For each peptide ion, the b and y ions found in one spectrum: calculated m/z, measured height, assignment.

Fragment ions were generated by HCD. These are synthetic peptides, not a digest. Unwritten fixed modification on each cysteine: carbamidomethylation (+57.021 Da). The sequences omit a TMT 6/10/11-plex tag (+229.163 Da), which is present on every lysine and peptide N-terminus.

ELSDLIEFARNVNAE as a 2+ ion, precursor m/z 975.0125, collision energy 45
1) m/z 148.060, Int. 400 y1
2) m/z 219.098, Int. 200 y2
3) m/z 333.140, Int. 200 y3
4) m/z 359.213, Int. 7402 b1
5) m/z 472.297, Int. 1899 b2
6) m/z 559.329, Int. 900 b3
7) m/z 674.356, Int. 9999 b4
8) m/z 702.353, Int. 400 y6
9) m/z 773.390, Int. 400 y7
10) m/z 787.440, Int. 5097 b5
11) m/z 900.524, Int. 1500 b6
12) m/z 920.458, Int. 900 y8
13) m/z 1029.567, Int. 1600 b7
14) m/z 1049.501, Int. 200 y9
15) m/z 1162.585, Int. 200 y10
16) m/z 1176.635, Int. 100 b8
17) m/z 1247.672, Int. 100 b9
18) m/z 1275.669, Int. 600 y11
19) m/z 1590.812, Int. 100 y14

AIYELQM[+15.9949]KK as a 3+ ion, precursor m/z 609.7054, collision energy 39
1) m/z 301.207, Int. 9999 b1
2) m/z 367.270, Int. 2400 y2^2+
3) m/z 376.276, Int. 4199 y1
4) m/z 414.291, Int. 7499 b2
5) m/z 440.788, Int. 400 y3^2+
6) m/z 504.817, Int. 300 y4^2+
7) m/z 561.359, Int. 1000 y5^2+
8) m/z 577.355, Int. 3899 b3
9) m/z 625.881, Int. 300 y6^2+
10) m/z 706.397, Int. 7997 b4
11) m/z 707.412, Int. 3100 y7^2+
12) m/z 726.420, Int. 600 b8^2+
13) m/z 733.534, Int. 900 y2
14) m/z 763.954, Int. 600 y8^2+
15) m/z 819.481, Int. 3999 b5
16) m/z 947.540, Int. 1899 b6
17) m/z 1008.628, Int. 400 y4
18) m/z 1250.754, Int. 300 y6
19) m/z 1451.833, Int. 1400 b8

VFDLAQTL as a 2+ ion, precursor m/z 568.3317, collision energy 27
1) m/z 132.102, Int. 1200 y1
2) m/z 233.150, Int. 7797 y2
3) m/z 329.239, Int. 300 b1
4) m/z 361.208, Int. 600 y3
5) m/z 591.334, Int. 3000 b3
6) m/z 704.418, Int. 7699 b4
7) m/z 775.455, Int. 9999 b5
8) m/z 903.514, Int. 7402 b6
9) m/z 1004.561, Int. 400 b7

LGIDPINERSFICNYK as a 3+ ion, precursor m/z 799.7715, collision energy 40
1) m/z 343.254, Int. 2400 b1
2) m/z 376.276, Int. 3300 y1
3) m/z 400.276, Int. 2800 b2
4) m/z 513.360, Int. 1600 b3
5) m/z 539.339, Int. 1300 y2
6) m/z 619.359, Int. 1400 b9^2+
7) m/z 628.387, Int. 9999 b4
8) m/z 653.382, Int. 1200 y3
9) m/z 658.853, Int. 800 y8^2+
10) m/z 662.875, Int. 100 b10^2+
11) m/z 723.374, Int. 300 y9^2+
12) m/z 725.440, Int. 700 b5
13) m/z 736.409, Int. 200 b11^2+
14) m/z 780.396, Int. 300 y10^2+
15) m/z 813.413, Int. 2199 y4
16) m/z 838.524, Int. 900 b6
17) m/z 885.464, Int. 6498 y12^2+
18) m/z 926.497, Int. 900 y5
19) m/z 929.988, Int. 200 b14^2+
20) m/z 942.977, Int. 100 y13^2+
21) m/z 952.567, Int. 400 b7
22) m/z 1028.030, Int. 300 y15^2+
23) m/z 1073.565, Int. 700 y6
24) m/z 1081.609, Int. 300 b8
25) m/z 1160.597, Int. 1200 y7

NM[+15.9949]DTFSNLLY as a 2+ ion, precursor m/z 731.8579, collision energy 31
1) m/z 182.081, Int. 600 y1
2) m/z 295.165, Int. 1200 y2
3) m/z 491.249, Int. 200 b2
4) m/z 606.275, Int. 900 b3
5) m/z 707.323, Int. 3501 b4
6) m/z 854.392, Int. 2900 b5
7) m/z 941.424, Int. 1300 b6
8) m/z 1055.467, Int. 9999 b7
9) m/z 1168.551, Int. 3100 b8

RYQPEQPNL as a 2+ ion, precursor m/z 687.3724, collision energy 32
1) m/z 246.145, Int. 1700 y2
2) m/z 343.198, Int. 9999 y3
3) m/z 386.271, Int. 700 b1
4) m/z 452.248, Int. 3601 b5^2+
5) m/z 471.256, Int. 700 y4
6) m/z 516.277, Int. 9301 b6^2+
7) m/z 549.335, Int. 500 b2
8) m/z 564.804, Int. 2700 b7^2+
9) m/z 621.825, Int. 8100 b8^2+
10) m/z 677.393, Int. 3899 b3
11) m/z 697.352, Int. 1300 y6
12) m/z 903.489, Int. 3899 b5
13) m/z 1031.547, Int. 7997 b6

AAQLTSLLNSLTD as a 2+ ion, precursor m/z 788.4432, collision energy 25
1) m/z 235.092, Int. 5757 y2
2) m/z 348.177, Int. 1515 y3
3) m/z 372.244, Int. 606 b2
4) m/z 435.209, Int. 909 y4
5) m/z 500.303, Int. 909 b3
6) m/z 549.251, Int. 1515 y5
7) m/z 613.387, Int. 3333 b4
8) m/z 714.435, Int. 4848 b5
9) m/z 775.420, Int. 303 y7
10) m/z 801.467, Int. 4848 b6
11) m/z 914.551, Int. 9999 b7
12) m/z 963.499, Int. 606 y9
13) m/z 1027.635, Int. 9393 b8
14) m/z 1141.678, Int. 4242 b9
15) m/z 1228.710, Int. 3939 b10
16) m/z 1341.794, Int. 1515 b11

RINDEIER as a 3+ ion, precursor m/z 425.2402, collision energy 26
1) m/z 175.119, Int. 4899 y1
2) m/z 193.639, Int. 500 b1^2+
3) m/z 209.126, Int. 300 y3^2+
4) m/z 304.162, Int. 2099 y2
5) m/z 307.203, Int. 500 b3^2+
6) m/z 364.716, Int. 7597 b4^2+
7) m/z 417.246, Int. 3701 y3
8) m/z 429.238, Int. 4399 b5^2+
9) m/z 485.780, Int. 3200 b6^2+
10) m/z 546.288, Int. 3899 y4
11) m/z 550.301, Int. 9999 b7^2+
12) m/z 661.315, Int. 1000 y5
13) m/z 775.358, Int. 300 y6

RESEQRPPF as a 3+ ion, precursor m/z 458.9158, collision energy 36
1) m/z 166.086, Int. 465 y1
2) m/z 193.639, Int. 1860 b1^2+
3) m/z 258.161, Int. 1395 b2^2+
4) m/z 263.139, Int. 9999 y2
5) m/z 301.677, Int. 1395 b3^2+
6) m/z 360.192, Int. 9999 y3
7) m/z 366.198, Int. 6044 b4^2+
8) m/z 386.271, Int. 698 b1
9) m/z 430.227, Int. 5580 b5^2+
10) m/z 508.278, Int. 1395 b6^2+
11) m/z 515.314, Int. 233 b2
12) m/z 516.293, Int. 3022 y4
13) m/z 644.352, Int. 4882 y5
14) m/z 731.389, Int. 1395 b4
15) m/z 773.394, Int. 1395 y6
16) m/z 859.447, Int. 2093 b5
17) m/z 860.426, Int. 3022 y7
18) m/z 989.469, Int. 930 y8